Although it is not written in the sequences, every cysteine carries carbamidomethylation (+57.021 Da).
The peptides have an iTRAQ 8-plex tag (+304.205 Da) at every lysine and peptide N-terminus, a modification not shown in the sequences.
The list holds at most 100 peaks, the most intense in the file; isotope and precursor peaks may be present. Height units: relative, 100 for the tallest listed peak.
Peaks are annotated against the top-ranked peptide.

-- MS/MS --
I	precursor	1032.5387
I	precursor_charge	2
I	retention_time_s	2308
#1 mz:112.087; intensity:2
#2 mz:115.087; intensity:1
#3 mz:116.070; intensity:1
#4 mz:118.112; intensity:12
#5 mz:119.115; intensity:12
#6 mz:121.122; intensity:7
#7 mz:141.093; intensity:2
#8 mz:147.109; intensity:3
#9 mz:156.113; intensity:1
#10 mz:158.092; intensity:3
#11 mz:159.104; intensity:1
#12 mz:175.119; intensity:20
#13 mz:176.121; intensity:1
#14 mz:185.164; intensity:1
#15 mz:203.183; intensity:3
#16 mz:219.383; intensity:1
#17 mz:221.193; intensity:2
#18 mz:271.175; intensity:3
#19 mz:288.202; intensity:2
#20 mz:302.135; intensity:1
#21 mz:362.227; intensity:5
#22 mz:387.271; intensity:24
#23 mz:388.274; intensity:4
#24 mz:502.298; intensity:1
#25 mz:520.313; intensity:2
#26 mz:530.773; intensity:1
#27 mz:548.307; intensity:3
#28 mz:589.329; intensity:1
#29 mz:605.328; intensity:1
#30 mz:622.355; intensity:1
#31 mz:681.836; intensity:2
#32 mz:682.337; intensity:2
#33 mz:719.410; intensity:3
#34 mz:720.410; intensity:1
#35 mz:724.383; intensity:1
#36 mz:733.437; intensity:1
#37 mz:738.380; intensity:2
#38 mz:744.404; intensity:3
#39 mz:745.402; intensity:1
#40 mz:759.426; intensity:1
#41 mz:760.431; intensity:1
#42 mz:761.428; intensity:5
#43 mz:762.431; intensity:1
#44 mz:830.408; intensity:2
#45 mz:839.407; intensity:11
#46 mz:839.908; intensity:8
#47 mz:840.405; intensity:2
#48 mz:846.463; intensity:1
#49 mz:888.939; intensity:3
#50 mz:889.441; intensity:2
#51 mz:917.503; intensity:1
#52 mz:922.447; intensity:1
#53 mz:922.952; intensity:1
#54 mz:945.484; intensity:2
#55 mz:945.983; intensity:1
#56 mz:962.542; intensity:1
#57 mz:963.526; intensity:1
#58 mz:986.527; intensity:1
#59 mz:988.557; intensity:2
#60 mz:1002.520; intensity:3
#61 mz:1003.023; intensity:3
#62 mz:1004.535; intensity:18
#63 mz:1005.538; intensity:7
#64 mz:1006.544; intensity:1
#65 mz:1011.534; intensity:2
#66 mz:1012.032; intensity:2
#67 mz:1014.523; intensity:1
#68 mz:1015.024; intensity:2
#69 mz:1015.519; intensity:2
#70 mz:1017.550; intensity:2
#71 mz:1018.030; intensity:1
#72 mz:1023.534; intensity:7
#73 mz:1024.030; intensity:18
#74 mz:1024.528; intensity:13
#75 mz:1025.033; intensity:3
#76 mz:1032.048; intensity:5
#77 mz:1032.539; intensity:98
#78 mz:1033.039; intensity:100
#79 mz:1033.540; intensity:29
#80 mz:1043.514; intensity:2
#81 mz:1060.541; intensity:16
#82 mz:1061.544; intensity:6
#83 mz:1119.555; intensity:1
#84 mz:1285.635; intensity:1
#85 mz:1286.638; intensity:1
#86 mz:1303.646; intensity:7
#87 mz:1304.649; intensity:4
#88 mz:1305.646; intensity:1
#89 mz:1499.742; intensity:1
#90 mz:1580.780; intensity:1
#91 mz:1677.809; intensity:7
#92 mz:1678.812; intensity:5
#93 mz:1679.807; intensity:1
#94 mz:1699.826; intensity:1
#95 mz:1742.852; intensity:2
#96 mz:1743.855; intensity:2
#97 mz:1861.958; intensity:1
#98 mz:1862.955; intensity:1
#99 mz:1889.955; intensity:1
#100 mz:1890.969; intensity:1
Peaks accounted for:
y1: 175.119
y2: 288.202
y3: 387.271
y4: 502.298
y5: 589.329
y7: 759.426
y8: 846.463
y9: 917.503
y10: 1004.535
y11: 1119.555
y13: 1303.646
b1: 362.227
b2: 548.307
b3: 605.328
b4: 761.428
b7: 1060.541
b11 2+: 681.836
b12 2+: 738.380
b14: 1677.809
b14 2+: 839.407
b15 2+: 888.939
b16: 1889.955
b16 2+: 945.484
y1-NH3: 158.092
y2-NH3: 271.175
y10-H2O: 986.527
y13-H2O: 1285.635
y15-NH3: 1499.742
b4-NH3: 744.404
b7-NH3: 1043.514
b14-H2O 2+: 830.408
a2: 520.313
a4: 733.437
a16: 1861.958
precursor-H2O 2+: 1023.534
precursor-NH3 2+: 1024.030
precursor 2+: 1032.539
internal-SDV: 302.135
immonium R-NH3: 112.087
reporter ion: 118.112
reporter ion: 119.115
reporter ion: 121.122
y1 M+1: 176.121
y3 M+1: 388.274
b11 2+ M+1: 682.337
b4-NH3 M+1: 745.402
y7 M+1: 760.431
b4 M+1: 762.431
b14 2+ M+1: 839.908
b14 2+ M+2: 840.405
b15 2+ M+1: 889.441
b16 2+ M+1: 945.983
y10 M+1: 1005.538
y10 M+2: 1006.544
precursor-NH3 2+ M+1: 1024.528
precursor-NH3 2+ M+2: 1025.033
precursor 2+ M+1: 1033.039
precursor 2+ M+2: 1033.540
b7 M+1: 1061.544
y13-H2O M+1: 1286.638
y13 M+1: 1304.649
y13 M+2: 1305.646
b14 M+1: 1678.812
b14 M+2: 1679.807
a16 M+1: 1862.955
b16 M+1: 1890.969
Best hit: GWGRPSDSASGISDVLR
Probability correct: 0.99
Also possible: none close
Monoisotopic mass: 2063.0703 Da
Cleavages seen: 15 of 16
Precursor neutral mass: 2063.063 Da
Peptide ends: one end was not made by the enzyme
Residues the ladder does not order: P5-S6

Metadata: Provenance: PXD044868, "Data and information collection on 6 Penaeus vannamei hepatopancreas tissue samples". Material from Penaeus vannamei was analysed. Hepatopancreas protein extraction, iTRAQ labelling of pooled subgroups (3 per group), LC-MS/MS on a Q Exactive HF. Sample conditions: material: hepatopancreas; treatment: white spot syndrome virus infection; time: 12 h post infection. Digested with trypsin. MS used: Q Exactive HF.